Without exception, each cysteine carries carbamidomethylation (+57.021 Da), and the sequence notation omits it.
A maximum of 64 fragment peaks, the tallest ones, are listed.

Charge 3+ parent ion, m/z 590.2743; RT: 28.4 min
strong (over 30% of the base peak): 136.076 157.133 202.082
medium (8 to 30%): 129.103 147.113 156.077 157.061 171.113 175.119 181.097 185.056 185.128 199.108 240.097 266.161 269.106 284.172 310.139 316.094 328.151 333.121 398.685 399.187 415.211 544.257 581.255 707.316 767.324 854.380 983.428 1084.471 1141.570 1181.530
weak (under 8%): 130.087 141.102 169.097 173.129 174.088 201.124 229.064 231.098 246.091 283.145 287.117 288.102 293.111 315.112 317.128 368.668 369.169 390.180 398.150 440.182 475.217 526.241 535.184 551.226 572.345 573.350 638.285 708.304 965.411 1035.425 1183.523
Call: ALSNMAPTEFYEMHK
P(correct): 0.99
Modified residues: none | Monoisotopic mass: 1767.7960 Da | Precursor error: +2.8 ppm | Intensity explained: 55% | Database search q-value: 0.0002 | From protein: Rhoptry neck protein 3 (PF3D7_1252100, Q8I4R5) | Position in protein: 837-851
Fragment annotation:
y1-H2O: 129.103
y1-NH3: 130.087
imm. Y: 136.076
y1: 147.113
a2: 157.133
b2: 185.128
y2-H2O: 266.161
y2: 284.172
PTE-H2O internal: 310.139
SNM-H2O internal: 315.112
NMA internal: 317.128
PTE internal: 328.151
SNM internal: 333.121
EMH internal: 398.150
APTE internal: 399.187
y3: 415.211
EFY internal: 440.182
PTEF internal: 475.217
y4-H2O: 526.241
y4: 544.257
PTEFY internal: 638.285
y5: 707.316
PTEFYE internal: 767.324
y6: 854.380
y7-H2O: 965.411
y7: 983.428
y8: 1084.471
y9: 1181.530

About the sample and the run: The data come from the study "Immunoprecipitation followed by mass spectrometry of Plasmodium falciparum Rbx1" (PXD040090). The sample derives from Plasmodium falciparum 3D7. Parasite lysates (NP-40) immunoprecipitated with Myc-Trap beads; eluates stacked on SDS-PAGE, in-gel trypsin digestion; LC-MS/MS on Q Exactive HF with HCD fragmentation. The sample: genotype: episomal PfRbx1-myc expression; treatment: Myc-Trap immunoprecipitation; extract: anti-Myc immunoprecipitate eluate. Proteolytic enzyme: trypsin. Setup: Q Exactive HF, HCD.